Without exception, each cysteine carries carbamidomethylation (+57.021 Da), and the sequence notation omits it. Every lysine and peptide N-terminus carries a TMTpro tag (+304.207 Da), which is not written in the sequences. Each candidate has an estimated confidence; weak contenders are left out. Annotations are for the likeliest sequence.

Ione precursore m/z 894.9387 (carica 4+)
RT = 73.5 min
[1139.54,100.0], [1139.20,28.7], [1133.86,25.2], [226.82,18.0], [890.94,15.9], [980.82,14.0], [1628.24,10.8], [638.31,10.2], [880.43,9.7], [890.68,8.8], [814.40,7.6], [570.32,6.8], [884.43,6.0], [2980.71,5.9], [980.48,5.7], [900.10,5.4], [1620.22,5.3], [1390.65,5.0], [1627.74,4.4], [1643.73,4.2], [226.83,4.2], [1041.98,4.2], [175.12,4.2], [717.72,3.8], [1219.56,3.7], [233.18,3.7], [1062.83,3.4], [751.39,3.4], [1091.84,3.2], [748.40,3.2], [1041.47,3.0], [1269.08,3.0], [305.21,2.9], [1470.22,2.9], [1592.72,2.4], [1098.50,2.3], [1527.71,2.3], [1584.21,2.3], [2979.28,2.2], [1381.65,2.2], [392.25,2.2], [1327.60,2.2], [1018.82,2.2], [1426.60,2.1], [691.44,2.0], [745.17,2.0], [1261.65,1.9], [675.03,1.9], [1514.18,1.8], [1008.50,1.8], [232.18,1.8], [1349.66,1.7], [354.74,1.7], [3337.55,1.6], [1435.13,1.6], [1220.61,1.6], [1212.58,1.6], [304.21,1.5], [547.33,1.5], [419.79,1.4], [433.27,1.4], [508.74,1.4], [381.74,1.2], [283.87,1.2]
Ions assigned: 175.12 y1, 304.21 y2^2, 305.21 tag ion, 354.74 y3^2, 392.25 b1, 570.32 y7^2, 638.31 b3, 675.03 y14^3, 691.44 y3-NH3, 717.72 y15^3, 748.40 y10^2, 751.39 b4, 880.43 b5, 890.68 p-NH3^4, 890.94 p-NH3^4 M+1, 980.48 y21^3, 980.82 y21^3 M+1, 1008.50 b6, 1018.82 y22^3, 1041.47 b14^2, 1041.98 b14^2 M+1, 1219.56 b17^2, 1220.61 y17^2, 1426.60 b9, 1435.13 b21^2, 1470.22 y21^2
Possible identities:
1. SMDLEQECEQLREELNETNSETKR (confidence 0.99)
PTMs: only the fixed ones | Calculated monoisotopic mass: 3575.7329 Da

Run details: Digestion: trypsin. The instrument used was Orbitrap Fusion Lumos.